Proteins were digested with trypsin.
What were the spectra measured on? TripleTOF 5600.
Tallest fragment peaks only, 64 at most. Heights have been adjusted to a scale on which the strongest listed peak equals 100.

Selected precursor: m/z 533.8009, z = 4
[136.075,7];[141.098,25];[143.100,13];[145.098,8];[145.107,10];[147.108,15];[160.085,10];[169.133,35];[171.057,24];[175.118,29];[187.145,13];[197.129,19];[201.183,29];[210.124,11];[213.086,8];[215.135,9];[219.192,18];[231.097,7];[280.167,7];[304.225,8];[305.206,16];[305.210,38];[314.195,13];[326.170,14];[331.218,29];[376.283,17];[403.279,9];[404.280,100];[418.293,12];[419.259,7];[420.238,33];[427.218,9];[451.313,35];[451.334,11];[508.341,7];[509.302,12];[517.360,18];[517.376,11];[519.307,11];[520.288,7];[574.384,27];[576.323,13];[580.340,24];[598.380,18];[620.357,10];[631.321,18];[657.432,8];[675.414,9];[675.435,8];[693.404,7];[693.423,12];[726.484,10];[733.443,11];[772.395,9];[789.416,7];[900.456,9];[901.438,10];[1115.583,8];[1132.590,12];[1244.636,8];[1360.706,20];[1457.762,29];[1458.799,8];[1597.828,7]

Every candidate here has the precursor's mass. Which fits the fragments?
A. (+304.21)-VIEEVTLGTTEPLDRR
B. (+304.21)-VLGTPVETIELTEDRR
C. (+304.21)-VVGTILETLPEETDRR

Pick B, (+304.21)-VLGTPVETIELTEDRR. In terms of matched b and y ions, the counts are 6 for A, 11 for B and 3 for C.

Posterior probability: 99%
Fragment ions: y1 175.12; y2 331.22; y6 789.42; y9 1132.59; y10^2 631.32; y11 1360.71; y12 1457.76; b1 404.28; b2 517.36; b3 574.38; b4 675.44; y2-17 314.20; y6-17 772.40; y7-18 900.46; y7-17 901.44; y14-18 1597.83; a1 376.28; int PVE 326.17; int TPVE 427.22; whole tag 305.21